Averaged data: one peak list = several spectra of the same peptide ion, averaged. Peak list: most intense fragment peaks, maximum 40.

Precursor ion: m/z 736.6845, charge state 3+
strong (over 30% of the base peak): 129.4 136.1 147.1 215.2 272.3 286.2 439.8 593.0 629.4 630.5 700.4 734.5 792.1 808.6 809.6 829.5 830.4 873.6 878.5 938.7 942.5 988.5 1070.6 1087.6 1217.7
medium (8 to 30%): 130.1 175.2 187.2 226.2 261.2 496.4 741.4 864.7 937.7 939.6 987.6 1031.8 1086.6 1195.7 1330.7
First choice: EREVDAELAGFLHDYMANK
Match probability: 99%
Close rivals: none
Molecular formula: C96H146N26O32S
Calculated mass: 2207.0317 Da
Share of listed intensity explained: 56%
Bonds covered: 14 of 18
Order not shown by the fragments: E1-R2, E3-D5, M16-A17
Peak labels: 130.1 [y1-NH3], 136.1 [imm(Y)], 147.1 [y1], 261.2 [y2], 286.2 [b2], 439.8 [y7++], 496.4 [b4-H2O or y8++], 629.4 [b5], 700.4 [b6], 734.5 [b13++], 741.4 [y6], 792.1 [b14++], 829.5 [b7], 830.4 [b7 iso1], 864.7 [b15-H2O++], 873.6 [b15++], 878.5 [y7], 942.5 [b8], 1031.8 [b18++ or y18-NH3++], 1070.6 [b10], 1195.7 [y10], 1217.7 [b11], 1330.7 [b12]

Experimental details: Sample from Zea mays. The technique used to fragment the peptides was HCD. MS2 resolution: low (0.5 m/z tolerance).